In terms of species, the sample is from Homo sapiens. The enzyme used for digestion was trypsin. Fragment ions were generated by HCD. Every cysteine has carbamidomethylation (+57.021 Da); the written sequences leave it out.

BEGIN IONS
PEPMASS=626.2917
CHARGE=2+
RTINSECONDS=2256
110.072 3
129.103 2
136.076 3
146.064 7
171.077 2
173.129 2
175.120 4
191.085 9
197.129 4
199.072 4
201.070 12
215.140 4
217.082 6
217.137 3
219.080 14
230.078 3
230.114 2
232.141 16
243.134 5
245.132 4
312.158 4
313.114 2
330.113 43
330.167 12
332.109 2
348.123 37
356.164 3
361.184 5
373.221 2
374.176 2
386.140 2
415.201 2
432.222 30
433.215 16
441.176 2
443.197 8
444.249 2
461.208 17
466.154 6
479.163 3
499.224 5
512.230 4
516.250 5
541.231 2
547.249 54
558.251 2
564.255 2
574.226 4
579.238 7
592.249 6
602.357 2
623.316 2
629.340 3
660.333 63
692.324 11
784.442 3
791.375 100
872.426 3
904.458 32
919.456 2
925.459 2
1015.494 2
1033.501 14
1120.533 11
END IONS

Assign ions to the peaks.
* 175.120 = y1
* 191.085 = a2
* 199.072 = int SE-H2O
* 201.070 = b2-H2O
* 215.140 = int EI-CO
* 217.082 = int SE
* 217.137 = int IM-CO
* 219.080 = b2
* 232.141 = y2
* 243.134 = int EI
* 245.132 = int IM
* 312.158 = int SEI-H2O
* 330.113 = b3-H2O
* 330.167 = int SEI
* 348.123 = b3
* 356.164 = int EIM-H2O
* 361.184 = y3
* 374.176 = int EIM
* 432.222 = y4
* 433.215 = a4
* 443.197 = b4-H2O
* 461.208 = b4
* 547.249 = y5
* 564.255 = a5
* 592.249 = b5
* 660.333 = y6
* 791.375 = y7
* 904.458 = y8
* 1015.494 = y9-H2O
* 1033.501 = y9
* 1120.533 = y10

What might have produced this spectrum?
{"MSEIMIDAEGR": 0.99}